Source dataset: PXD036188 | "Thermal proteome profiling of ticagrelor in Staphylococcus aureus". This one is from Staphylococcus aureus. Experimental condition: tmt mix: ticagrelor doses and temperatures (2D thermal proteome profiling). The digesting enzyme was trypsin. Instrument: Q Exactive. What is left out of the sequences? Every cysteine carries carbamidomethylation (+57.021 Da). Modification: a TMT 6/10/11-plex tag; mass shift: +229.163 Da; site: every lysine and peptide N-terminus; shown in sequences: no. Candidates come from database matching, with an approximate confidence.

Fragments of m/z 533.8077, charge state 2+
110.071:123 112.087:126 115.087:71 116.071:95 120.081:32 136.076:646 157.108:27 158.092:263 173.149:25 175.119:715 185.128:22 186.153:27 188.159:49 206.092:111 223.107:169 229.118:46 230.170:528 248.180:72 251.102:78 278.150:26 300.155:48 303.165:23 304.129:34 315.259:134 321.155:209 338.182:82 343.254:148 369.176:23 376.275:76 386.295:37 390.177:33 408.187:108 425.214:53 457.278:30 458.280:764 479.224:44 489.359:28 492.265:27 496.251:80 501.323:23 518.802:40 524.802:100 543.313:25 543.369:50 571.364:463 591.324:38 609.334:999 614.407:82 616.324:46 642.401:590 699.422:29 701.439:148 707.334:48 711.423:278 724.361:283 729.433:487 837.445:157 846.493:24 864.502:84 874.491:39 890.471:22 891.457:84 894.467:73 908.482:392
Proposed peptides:
#1 LDLASYR	0.99
Molecular formula: C45[13C]4H80N11[15N]O14
Error: -1.2 ppm
Matched intensity: 80%
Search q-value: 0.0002
Protein match: ATP synthase subunit alpha (atpA, P63675)
Species: Staphylococcus aureus
Measured neutral mass: 1065.601 Da
Marked peaks: imm(R-NH3) at 112.087, imm(Y) at 136.076, y1-H2O at 157.108, y1-NH3 at 158.092, y1 at 175.119, int. LA at 185.128, int. SY-CO at 223.107, int. DL at 229.118, tag ion at 230.170, int. SY at 251.102, int. DLA at 300.155, a1 at 315.259, y2-NH3 at 321.155, y2 at 338.182, b1 at 343.254, y3-NH3 at 408.187, y3 at 425.214, b2 at 458.280, y4-NH3 at 479.224, y4 at 496.251, p-H2O(2+) at 524.802, a3 at 543.369, b3 at 571.364, y5-H2O at 591.324, y5 at 609.334, a4 at 614.407, b4 at 642.401, a5 at 701.439, y6-NH3 at 707.334, b5-H2O at 711.423, y6 at 724.361, b5 at 729.433, b6-H2O at 874.491